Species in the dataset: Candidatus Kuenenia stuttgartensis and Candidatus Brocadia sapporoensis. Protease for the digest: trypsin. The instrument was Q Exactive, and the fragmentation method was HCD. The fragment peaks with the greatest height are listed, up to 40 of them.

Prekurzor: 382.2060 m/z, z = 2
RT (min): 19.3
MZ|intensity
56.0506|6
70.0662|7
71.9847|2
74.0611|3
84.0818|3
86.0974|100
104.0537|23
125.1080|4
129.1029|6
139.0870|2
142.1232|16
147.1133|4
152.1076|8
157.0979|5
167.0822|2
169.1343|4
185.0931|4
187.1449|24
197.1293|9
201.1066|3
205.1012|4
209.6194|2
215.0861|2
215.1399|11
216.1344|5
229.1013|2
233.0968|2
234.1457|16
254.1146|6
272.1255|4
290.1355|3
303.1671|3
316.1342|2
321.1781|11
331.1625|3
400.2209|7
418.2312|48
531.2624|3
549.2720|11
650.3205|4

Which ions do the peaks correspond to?
70.0662 -> imm. P, 74.0611 -> imm. T, 84.0818 -> imm. K-NH3, 86.0974 -> imm. L/I, 104.0537 -> imm. M, 129.1029 -> y1-H2O, 147.1133 -> y1, 157.0979 -> int PS-CO, 167.0822 -> int PS-H2O, 185.0931 -> int PS, 187.1449 -> a2, 197.1293 -> b2-H2O, 201.1066 -> y4-NH3(2+), 205.1012 -> int TM-CO, 209.6194 -> y4(2+), 215.0861 -> int TM-H2O, 215.1399 -> b2, 216.1344 -> y2-H2O, 229.1013 -> int MP, 233.0968 -> int TM, 234.1457 -> y2, 254.1146 -> int PSS-H2O, 272.1255 -> int PSS, 303.1671 -> y3-H2O, 316.1342 -> int MPS, 321.1781 -> y3, 400.2209 -> y4-H2O, 418.2312 -> y4, 531.2624 -> y5-H2O, 549.2720 -> y5, 650.3205 -> y6

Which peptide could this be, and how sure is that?
LTMPSSK
Estimated confidence: 99%

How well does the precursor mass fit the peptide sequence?
Taking 382.2046 as the calculated m/z, the error equals +3.8 ppm.

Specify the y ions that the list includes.
y1, y2, y3, y4, y5 and y6.